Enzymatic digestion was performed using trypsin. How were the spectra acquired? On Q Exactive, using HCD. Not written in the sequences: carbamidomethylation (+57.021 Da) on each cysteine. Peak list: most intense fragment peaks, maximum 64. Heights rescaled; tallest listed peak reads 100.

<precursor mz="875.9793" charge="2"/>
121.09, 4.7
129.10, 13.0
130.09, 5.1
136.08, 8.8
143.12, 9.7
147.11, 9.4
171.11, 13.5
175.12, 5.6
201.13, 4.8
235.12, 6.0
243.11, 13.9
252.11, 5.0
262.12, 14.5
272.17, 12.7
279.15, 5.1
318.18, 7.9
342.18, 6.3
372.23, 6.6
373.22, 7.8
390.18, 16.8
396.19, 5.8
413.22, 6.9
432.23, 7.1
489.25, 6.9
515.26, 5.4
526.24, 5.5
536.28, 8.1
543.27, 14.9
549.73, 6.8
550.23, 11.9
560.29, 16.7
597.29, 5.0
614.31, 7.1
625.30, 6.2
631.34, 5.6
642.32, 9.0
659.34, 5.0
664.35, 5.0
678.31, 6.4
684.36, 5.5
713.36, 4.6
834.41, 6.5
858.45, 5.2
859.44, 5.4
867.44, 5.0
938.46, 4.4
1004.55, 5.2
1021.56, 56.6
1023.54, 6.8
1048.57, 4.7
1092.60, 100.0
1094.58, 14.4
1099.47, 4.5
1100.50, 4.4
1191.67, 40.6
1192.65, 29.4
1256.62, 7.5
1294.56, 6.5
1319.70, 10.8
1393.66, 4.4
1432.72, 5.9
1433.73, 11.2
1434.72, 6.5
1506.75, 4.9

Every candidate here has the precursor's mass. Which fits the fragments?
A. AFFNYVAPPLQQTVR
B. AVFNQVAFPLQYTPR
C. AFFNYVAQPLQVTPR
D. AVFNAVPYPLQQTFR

The answer is B. Totals of matched b and y ions: 1 for A, 14 for B, 3 for C and 6 for D.

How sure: 99%
Interpreted peaks: {"136.08": "immonium Y", "143.12": "a2", "171.11": "b2", "175.12": "y1", "243.11": "int NQ", "262.12": "int FN", "272.17": "y2", "318.18": "b3", "342.18": "int NQV", "373.22": "y3", "390.18": "int FNQ", "413.22": "int NQVA", "432.23": "b4", "489.25": "int VFNQ", "536.28": "y4", "543.27": "b5-NH3", "560.29": "b5", "642.32": "b6-NH3", "659.34": "b6", "664.35": "y5", "713.36": "b7-NH3", "859.44": "b8-H2O", "867.44": "parent-NH3++", "1004.55": "y8-NH3", "1021.56": "y8", "1092.60": "y9", "1191.67": "y10", "1319.70": "y11"}